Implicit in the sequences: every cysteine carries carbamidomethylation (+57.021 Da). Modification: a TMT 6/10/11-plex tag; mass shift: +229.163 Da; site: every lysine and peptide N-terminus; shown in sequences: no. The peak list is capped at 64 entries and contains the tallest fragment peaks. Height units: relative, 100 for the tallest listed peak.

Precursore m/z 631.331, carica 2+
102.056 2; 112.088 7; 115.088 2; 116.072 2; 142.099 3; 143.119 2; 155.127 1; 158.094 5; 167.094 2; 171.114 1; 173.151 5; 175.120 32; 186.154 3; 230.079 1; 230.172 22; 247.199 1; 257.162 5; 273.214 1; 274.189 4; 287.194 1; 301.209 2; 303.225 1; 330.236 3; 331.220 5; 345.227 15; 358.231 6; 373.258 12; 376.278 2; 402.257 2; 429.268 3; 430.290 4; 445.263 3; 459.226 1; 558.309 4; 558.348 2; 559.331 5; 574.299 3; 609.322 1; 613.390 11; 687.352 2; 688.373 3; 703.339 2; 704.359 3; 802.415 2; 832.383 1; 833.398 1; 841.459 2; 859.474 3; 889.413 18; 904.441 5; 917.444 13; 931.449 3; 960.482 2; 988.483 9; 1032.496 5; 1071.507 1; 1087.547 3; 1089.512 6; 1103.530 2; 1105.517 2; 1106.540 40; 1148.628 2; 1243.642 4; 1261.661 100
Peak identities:
ion	m/z
precursor	1261.66
y1	175.12
whole tag	230.17
y3	345.23
b6	917.44
b7	988.48
Imm-R-NH3	112.09
b3	559.33
y1-NH3	158.09
b1	331.22
y2-NH3	257.16
y2	274.19
b2	430.29
y8	931.45
b8	1087.55
b4	688.37
y5	574.30
y6	703.34
b5	802.42
Imm-E	102.06
a7	960.48
a1	303.23
y7	832.38
Interpretation: TVEENDAVR (firm)
PTMs: only the fixed ones | Chemical formula: C49[13C]4H89N14[15N]O20 | Monoisotopic mass: 1260.6513 Da | Matched intensity: 59% | Cleavages seen: 8 of 8 | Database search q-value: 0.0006 | Protein match: 3-hydroxyacyl-CoA dehydrogenase/enoyl-CoA hydratase family protein (H16_A0461, Q0KEG0) | Precursor neutral mass: 1260.647 Da

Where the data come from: The biological source of the sample is Cupriavidus necator H16. Sample details: strain: H16; material: cells. Peptides were generated by digestion with trypsin. Analysis was carried out on Q Exactive. Note that fragments of known charge are reported as if singly charged.